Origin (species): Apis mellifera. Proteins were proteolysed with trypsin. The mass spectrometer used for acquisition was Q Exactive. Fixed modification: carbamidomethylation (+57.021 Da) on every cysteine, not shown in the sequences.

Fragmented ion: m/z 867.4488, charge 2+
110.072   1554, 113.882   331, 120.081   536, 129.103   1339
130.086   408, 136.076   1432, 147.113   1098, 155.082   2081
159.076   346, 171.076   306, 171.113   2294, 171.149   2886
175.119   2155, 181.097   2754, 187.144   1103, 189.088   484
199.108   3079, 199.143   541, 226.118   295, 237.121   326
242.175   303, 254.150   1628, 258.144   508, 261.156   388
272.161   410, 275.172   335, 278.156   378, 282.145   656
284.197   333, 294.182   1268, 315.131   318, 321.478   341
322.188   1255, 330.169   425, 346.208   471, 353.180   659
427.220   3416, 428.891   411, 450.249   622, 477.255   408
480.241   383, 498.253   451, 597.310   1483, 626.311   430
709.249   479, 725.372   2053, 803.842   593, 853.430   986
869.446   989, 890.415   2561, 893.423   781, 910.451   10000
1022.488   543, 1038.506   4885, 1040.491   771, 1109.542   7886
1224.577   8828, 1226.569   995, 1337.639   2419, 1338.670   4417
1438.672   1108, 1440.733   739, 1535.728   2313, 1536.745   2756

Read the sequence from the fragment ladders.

The 2+ precursor at m/z 867.4488 corresponds to a neutral mass of 1732.883 Da.

From a start of water plus a proton (19.018), the y ions read from the C-terminal end:
y1 175.119: +156.101 = R
y2 322.188: +147.069 = F
y3 450.249: +128.061 = Q
y4 597.310: +147.061 = F
y5 725.372: +128.062 = Q
y6 853.430: +128.058 = Q
y7 910.451: +57.021 = G
y8 1038.506: +128.055 = Q
y9 1109.542: +71.036 = A
y10 1224.577: +115.035 = D
Between the last y ion and the whole peptide (MH+): 509.31 = a stretch of undetermined residues

Result: [gap 509.31]DAQGQQFQFR, incomplete where a mass is shown.

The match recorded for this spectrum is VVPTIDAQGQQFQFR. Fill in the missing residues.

VVPTI accounts for the 509.31 gap (calc. 509.321).
The whole peptide comes to 1732.890 Da, against 1732.883 measured.

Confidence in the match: 0.99
Assignments:
F immonium	120.081
int(PT-CO)	171.113
a2	171.149
y1	175.119
int(PT-H2O)	181.097
int(PT)	199.108
b2	199.143
int(DAQ)	315.131
y2	322.188
int(PTID)	427.220
y3	450.249
int(PTIDA)	498.253
y4	597.310
int(PTIDAQ)	626.311
y5	725.372
y6	853.430
y7-NH3	893.423
y7	910.451
y8	1038.506
y9	1109.542
y10	1224.577
y11	1337.639